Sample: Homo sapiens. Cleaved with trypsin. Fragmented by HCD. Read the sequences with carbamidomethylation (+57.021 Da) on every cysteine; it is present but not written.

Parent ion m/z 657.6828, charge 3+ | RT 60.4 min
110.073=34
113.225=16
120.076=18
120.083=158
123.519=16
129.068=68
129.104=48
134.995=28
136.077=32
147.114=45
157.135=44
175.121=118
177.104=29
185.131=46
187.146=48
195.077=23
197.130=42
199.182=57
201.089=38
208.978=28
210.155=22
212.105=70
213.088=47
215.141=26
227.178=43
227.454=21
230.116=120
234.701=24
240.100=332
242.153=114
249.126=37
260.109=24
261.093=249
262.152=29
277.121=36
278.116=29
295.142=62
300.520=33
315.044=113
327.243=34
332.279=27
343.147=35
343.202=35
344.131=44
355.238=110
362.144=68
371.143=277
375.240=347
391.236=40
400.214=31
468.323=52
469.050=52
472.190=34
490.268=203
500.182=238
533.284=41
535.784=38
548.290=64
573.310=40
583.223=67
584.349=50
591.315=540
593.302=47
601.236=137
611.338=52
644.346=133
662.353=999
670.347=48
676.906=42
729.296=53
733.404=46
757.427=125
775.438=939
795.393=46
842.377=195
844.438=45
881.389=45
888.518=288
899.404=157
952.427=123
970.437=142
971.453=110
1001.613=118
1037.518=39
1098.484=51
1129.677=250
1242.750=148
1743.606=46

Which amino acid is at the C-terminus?
Arginine, R.

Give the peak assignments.
175.121 [y1] | 262.152 [y2] | 375.240 [y3] | 490.268 [y4] | 591.315 [y5] | 662.353 [y6] | 775.438 [y7] | 888.518 [y8] | 1001.613 [y9] | 1129.677 [y11] | 1242.750 [y12] | 240.100 [b2] | 371.143 [b3] | 500.182 [b4] | 601.236 [b5] | 729.296 [b6] | 842.377 [b7] | 899.404 [b8] | 970.437 [b9] | 573.310 [y5-18] | 644.346 [y6-18] | 757.427 [y7-18] | 676.906 [y13-18(2+)] | 583.223 [b5-18] | 881.389 [b8-18] | 952.427 [b9-18] | 212.105 [a2] | 343.147 [a3] | 472.190 [a4] | 129.068 [int. GA] | 157.135 [int. AL-28] | 185.131 [int. AL] | 199.182 [int. LI-28] | 227.178 [int. LI] | 230.116 [int. TQ] | 242.153 [int. QI] | 260.109 [int. QM] | 261.093 [int. ME] | 343.202 [int. TQI] | 344.131 [int. MET-18] | 355.238 [int. IGAL] | 362.144 [int. MET]

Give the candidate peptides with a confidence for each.
(-17.03)-QQMETQIGALILATDISR (prob. 0.99)

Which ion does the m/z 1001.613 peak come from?
The m/z 1001.613 peak is y9, meaning the last 9 residues (LILATDISR), charge 1+.

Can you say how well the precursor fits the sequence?
The computed m/z is 657.6787; the error is therefore +6.2 ppm.

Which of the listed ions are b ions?
b2, b3, b4, b5, b6, b7, b8 and b9.